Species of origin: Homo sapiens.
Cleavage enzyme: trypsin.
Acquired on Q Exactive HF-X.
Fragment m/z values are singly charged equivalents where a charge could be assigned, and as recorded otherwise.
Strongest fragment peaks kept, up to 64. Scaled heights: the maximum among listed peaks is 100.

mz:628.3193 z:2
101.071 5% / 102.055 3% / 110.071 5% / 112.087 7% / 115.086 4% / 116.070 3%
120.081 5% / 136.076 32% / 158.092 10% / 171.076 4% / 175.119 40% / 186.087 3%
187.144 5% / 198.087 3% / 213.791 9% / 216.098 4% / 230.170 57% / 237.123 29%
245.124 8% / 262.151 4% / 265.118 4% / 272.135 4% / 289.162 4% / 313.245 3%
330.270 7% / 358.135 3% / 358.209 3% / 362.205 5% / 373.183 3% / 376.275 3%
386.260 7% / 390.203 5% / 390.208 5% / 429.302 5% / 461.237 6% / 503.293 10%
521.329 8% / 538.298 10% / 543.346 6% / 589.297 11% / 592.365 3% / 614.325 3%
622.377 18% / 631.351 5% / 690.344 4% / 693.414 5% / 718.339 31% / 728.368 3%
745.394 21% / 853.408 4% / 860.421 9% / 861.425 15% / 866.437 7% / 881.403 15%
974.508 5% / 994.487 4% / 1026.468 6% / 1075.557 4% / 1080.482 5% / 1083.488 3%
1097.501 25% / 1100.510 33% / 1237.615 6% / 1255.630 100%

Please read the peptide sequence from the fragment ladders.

The precursor ion at m/z 628.3193 carries charge 2+, so its neutral mass is 1254.624 Da.

The y series goes from the C-terminus, and its starting value is water plus a proton (19.018):
y1 175.119: +156.101 = R
y2 262.151: +87.032 = S
y4 538.298: +276.147 = a gap that may be L/I + Y (this step gives no order)
y(n) 866.437: +328.139 = an unread stretch
What remains between the final y ion and the whole peptide (MH+)? 389.19 = C(+57.02) with the terminal +229.16

b series | from N-terminus | start H+ (1.007):
b1 390.203: +389.196 = C(+57.02) with the terminal +229.16
b2 461.237: +71.034 = A
b3 589.297: +128.060 = Q
b4 718.339: +129.042 = E
b5 881.403: +163.064 = Y
b6 994.487: +113.084 = L/I
Going from the last b ion to the whole peptide (MH+ minus water): 243.13 = a gap that may be R + S (this step gives no order)

The peptide assignment is [TMT6plex]-C[Carbamidomethyl]AQEYLSR, for which the calculated mass is 1254.623 Da. The ladders do not distinguish L from I.

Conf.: 99%
Peak identities: {"101.071": "imm Q", "102.055": "imm E", "112.087": "imm R-17", "136.076": "imm Y", "158.092": "y1-17", "175.119": "y1", "230.170": "tag ion", "245.124": "y2-17", "262.151": "y2", "358.209": "y3-17", "362.205": "a1", "390.203": "b1", "461.237": "b2", "538.298": "y4", "589.297": "b3", "690.344": "a4", "718.339": "b4", "853.408": "a5", "866.437": "y7", "881.403": "b5", "994.487": "b6", "1255.630": "p"}